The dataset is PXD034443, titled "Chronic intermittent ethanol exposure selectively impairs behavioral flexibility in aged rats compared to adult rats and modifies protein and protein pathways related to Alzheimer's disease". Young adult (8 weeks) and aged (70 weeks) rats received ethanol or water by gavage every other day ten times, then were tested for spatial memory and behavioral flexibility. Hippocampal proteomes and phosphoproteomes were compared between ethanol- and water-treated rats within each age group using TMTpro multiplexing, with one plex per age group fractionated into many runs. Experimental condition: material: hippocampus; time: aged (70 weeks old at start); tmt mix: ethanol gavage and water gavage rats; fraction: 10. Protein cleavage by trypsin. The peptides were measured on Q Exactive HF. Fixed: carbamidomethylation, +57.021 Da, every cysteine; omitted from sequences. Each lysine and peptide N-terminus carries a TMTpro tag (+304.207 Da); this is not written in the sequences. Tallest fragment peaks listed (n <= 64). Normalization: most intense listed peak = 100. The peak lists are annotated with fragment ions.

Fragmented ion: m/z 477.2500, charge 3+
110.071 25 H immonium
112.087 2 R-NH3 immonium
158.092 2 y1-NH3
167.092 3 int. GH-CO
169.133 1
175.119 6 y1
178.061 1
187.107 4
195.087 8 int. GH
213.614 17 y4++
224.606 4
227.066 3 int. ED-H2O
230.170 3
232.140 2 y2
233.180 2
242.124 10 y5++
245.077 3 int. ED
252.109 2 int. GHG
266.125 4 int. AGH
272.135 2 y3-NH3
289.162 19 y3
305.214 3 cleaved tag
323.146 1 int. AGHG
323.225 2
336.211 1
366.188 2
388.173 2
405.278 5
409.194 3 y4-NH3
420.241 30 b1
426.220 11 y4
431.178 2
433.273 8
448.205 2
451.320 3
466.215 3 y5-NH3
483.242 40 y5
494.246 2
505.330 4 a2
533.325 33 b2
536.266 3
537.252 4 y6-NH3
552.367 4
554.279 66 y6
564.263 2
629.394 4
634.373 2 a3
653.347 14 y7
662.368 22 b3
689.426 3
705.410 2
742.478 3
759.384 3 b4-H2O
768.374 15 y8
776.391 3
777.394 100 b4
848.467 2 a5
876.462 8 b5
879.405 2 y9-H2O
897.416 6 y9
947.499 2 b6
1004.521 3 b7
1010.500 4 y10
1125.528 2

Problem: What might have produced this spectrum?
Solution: DLEDVAGHGGR
Assignment confidence: 99%
Runners-up: none found